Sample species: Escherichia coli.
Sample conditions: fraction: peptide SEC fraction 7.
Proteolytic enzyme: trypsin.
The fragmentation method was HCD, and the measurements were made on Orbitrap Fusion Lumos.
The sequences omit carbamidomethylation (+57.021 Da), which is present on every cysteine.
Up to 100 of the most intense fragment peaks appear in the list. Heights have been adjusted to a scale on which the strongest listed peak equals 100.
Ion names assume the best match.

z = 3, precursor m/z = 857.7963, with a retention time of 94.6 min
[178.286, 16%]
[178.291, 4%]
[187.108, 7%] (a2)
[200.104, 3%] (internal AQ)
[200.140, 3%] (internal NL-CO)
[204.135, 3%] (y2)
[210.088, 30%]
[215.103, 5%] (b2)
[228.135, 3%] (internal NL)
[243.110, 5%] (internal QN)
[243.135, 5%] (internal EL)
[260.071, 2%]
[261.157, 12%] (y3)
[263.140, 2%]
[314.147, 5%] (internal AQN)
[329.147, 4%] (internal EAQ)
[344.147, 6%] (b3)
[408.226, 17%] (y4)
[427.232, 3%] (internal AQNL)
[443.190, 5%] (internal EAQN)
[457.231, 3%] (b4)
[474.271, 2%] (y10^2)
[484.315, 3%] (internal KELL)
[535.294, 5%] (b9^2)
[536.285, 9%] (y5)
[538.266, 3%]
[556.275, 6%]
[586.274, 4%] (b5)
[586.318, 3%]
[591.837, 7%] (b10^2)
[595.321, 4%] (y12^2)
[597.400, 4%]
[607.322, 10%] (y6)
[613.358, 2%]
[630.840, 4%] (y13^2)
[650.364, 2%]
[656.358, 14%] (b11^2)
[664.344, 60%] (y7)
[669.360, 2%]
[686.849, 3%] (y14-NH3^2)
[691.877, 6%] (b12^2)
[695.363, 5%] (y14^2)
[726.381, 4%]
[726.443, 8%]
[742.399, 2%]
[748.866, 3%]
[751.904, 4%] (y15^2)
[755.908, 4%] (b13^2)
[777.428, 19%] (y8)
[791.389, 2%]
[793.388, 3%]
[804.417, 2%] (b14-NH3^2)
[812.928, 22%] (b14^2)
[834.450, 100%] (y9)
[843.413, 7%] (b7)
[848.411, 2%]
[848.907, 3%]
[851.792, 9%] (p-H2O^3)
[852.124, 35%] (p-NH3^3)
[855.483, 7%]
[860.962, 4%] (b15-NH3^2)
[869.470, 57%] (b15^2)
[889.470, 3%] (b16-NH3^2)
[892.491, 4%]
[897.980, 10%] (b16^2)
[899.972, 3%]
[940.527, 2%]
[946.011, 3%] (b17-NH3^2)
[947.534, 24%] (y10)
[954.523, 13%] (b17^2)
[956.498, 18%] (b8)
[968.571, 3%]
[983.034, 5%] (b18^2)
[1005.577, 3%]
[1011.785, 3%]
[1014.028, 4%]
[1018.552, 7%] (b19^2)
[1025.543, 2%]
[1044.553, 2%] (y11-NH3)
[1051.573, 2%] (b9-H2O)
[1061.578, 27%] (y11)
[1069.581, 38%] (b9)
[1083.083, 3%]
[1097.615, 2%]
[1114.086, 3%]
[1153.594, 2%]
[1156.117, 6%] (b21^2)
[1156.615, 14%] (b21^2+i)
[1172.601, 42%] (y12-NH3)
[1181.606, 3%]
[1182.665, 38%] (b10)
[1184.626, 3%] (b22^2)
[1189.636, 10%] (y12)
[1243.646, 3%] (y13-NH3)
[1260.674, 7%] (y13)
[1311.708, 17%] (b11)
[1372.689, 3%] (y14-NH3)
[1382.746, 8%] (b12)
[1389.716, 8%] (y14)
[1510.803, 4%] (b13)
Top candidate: DVELEKELLIEAQNLGLGAQFGGK
Confidence in the match: confident
Chemical formula: C114H187N29O38
Monoisotopic mass: 2570.3592 Da
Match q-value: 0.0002
Source protein: Fumarate hydratase class I, aerobic (fumA, Q8X4P8)
Position in protein: 269-292
Organism: Escherichia coli
Residues the ladder does not order: D1-V2, K6-E7, G23-K24